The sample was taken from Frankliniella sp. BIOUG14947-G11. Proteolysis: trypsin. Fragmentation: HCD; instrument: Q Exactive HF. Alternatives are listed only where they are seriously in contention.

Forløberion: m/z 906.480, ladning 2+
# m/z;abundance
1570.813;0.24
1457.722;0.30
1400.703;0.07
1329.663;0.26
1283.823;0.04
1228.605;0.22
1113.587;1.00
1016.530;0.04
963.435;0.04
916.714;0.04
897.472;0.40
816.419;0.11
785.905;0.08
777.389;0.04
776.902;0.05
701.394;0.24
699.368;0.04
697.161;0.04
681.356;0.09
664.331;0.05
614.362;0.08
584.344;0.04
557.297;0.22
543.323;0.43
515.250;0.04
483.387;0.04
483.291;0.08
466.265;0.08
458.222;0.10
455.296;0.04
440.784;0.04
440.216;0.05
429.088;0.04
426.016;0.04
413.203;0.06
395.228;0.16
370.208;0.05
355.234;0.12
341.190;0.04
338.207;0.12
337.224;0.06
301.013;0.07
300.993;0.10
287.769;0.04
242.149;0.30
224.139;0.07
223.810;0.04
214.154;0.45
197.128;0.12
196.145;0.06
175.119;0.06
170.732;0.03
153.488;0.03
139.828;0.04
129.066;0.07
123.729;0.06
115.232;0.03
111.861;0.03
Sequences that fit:
* QILGATDPK[+72.0211]DSAPGTIR [90%]
Mods: lactylation on K9 | Calculated mass: 1810.9425 Da | Cleavages seen: 12 of 16 | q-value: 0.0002 | From protein: Nucleoside diphosphate kinase (LOC113205484, A0A6J1S7C4) | Location: 90-106 | Observed mass: 1810.945 Da
Identified fragments: {"1113.587": "y10", "214.154": "a2", "543.323": "y5", "897.472": "precursor-H2O++", "1457.722": "y14", "242.149": "b2", "1329.663": "y12", "1570.813": "y15", "701.394": "y7", "557.297": "y10++", "1228.605": "y11", "395.228": "b4-NH3", "355.234": "b3", "338.207": "b3-NH3", "816.419": "y8", "681.356": "b7-H2O", "483.291": "b5", "466.265": "b5-NH3", "785.905": "y15++", "614.362": "y6", "1400.703": "y13", "129.066": "GA internal", "224.139": "b2-H2O", "413.203": "DPK[+72.0211] internal", "337.224": "b3-H2O", "175.119": "y1", "776.902": "y15-H2O++", "584.344": "b6", "455.296": "a5", "699.368": "b7", "1016.530": "y9", "777.389": "y15-NH3++"}